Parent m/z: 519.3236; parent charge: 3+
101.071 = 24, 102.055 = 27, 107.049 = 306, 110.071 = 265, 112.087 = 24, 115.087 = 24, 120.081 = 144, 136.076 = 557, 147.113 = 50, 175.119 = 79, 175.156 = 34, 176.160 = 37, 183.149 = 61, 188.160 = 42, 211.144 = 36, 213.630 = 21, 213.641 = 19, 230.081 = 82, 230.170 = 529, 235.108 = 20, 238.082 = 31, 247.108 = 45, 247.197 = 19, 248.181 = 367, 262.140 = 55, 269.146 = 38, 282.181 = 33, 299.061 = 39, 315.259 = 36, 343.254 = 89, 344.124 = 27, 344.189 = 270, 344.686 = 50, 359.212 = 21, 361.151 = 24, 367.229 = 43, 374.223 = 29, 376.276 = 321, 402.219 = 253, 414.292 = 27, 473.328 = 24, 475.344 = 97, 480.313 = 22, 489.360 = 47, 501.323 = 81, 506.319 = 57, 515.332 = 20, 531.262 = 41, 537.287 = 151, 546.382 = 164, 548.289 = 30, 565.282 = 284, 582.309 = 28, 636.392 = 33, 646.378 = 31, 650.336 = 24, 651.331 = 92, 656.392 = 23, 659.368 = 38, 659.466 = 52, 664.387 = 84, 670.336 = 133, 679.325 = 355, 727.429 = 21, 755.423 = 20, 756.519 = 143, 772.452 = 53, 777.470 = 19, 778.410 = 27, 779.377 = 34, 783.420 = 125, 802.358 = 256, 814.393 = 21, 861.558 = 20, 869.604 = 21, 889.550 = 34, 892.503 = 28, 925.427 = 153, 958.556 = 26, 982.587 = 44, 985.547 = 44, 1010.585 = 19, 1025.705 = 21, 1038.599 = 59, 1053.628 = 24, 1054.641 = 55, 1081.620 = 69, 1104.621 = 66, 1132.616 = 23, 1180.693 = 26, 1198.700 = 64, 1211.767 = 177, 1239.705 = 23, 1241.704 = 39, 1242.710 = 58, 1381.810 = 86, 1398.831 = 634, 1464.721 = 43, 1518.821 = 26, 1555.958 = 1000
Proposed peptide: [+229.1629]-DGERLPLAVK[+229.1629] (confidence 0.99)
PTMs: a TMT 6/10/11-plex tag on the N-terminus and a TMT 6/10/11-plex tag on K10 | Molecular formula: C64[13C]8H124N16[15N]2O19 | Precursor error: -0.6 ppm | Share of listed intensity explained: 37% | Protein: Coatomer subunit beta' (COPB2, P35606) | Taxon: Homo sapiens
Interpreted peaks: {"E immonium": 102.055, "R-NH3 immonium": 112.087, "cleaved tag": 230.170, "PLA internal": 282.181, "b4 2+": 344.189, "a2": 374.223, "y1": 376.276, "b2": 402.219, "y2": 475.344, "b3": 531.262, "y3": 546.382, "y4": 659.466, "b4-NH3": 670.336, "y5": 756.519, "b5-NH3": 783.420, "y6": 869.604, "a7": 982.587, "b7": 1010.585, "y7": 1025.705, "a8": 1053.628, "b8": 1081.620, "b9": 1180.693, "y9": 1211.767, "precursor": 1555.958}

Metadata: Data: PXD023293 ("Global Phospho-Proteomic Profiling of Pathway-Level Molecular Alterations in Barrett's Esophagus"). organism=Homo sapiens. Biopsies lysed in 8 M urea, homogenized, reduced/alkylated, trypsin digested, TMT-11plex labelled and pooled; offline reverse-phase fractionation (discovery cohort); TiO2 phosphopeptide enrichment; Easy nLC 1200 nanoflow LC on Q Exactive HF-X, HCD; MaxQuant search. Conditions of this sample: material: esophageal biopsy; multiplexed: Barrett's esophagus, paired adjacent normal and non-Barrett's control biopsies. Digested with trypsin. Instrument: Q Exactive HF-X. Charge deconvolution was applied to those fragments whose charge was readable.